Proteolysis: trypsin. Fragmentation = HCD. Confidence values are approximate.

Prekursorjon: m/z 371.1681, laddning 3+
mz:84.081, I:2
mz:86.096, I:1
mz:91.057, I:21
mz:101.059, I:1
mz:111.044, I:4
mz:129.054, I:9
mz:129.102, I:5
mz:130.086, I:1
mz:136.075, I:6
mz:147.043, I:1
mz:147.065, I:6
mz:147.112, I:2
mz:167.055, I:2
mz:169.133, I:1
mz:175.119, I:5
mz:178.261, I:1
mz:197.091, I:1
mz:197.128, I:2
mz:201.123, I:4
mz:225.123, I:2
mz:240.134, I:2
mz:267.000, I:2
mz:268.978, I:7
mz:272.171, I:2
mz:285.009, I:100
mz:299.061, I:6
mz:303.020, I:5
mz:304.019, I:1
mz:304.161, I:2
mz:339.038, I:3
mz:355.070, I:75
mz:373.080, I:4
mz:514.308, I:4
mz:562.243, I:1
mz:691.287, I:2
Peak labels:
| m/z | ion |
|---|---|
| 84.081 | imm K-17 |
| 136.075 | imm Y |
| 175.119 | y_1 |
| 304.161 | y_2 |
| 562.243 | y_4 |
| 691.287 | y_5 |
Sequence: YEKEEEER
Confidence in the match: probable, 90%
Mods: none | Intensity explained: 6% | Cleavages seen: 4 of 7